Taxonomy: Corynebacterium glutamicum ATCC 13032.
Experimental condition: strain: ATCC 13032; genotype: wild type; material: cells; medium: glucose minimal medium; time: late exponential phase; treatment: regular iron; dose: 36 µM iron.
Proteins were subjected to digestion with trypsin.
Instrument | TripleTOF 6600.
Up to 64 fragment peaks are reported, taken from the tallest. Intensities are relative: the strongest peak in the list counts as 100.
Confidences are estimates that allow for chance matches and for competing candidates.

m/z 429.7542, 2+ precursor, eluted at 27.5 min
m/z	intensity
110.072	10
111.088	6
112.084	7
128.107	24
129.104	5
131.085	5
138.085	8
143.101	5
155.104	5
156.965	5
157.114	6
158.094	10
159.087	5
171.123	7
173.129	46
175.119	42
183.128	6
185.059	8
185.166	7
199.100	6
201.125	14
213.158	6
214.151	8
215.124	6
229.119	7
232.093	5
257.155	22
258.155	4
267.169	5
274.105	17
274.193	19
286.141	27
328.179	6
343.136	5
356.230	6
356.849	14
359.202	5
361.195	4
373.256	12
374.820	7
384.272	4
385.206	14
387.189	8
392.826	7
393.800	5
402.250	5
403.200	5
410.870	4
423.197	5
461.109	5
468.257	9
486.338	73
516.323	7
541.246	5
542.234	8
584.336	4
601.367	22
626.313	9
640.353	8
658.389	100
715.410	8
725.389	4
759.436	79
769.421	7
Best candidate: VTGDLVVR
Match confidence: 0.99
Modifications: none
Calculated monoisotopic mass: 857.4971 Da
Mass error: -3.7 ppm
Taxon: Corynebacterium glutamicum
Measured neutral mass: 857.494 Da
Fragment assignments:
y1: 175.12
y3: 373.26
y4: 486.34
y5: 601.37
y6: 658.39
y7: 759.44
b2: 201.13
y1-NH3: 158.09
y3-NH3: 356.23
y5-NH3: 584.34
a2: 173.13
LV-CO internal: 185.17
LV internal: 213.16
DL internal: 229.12
TGD internal: 274.11
GDL internal: 286.14
GDLV internal: 385.21
TGDL internal: 387.19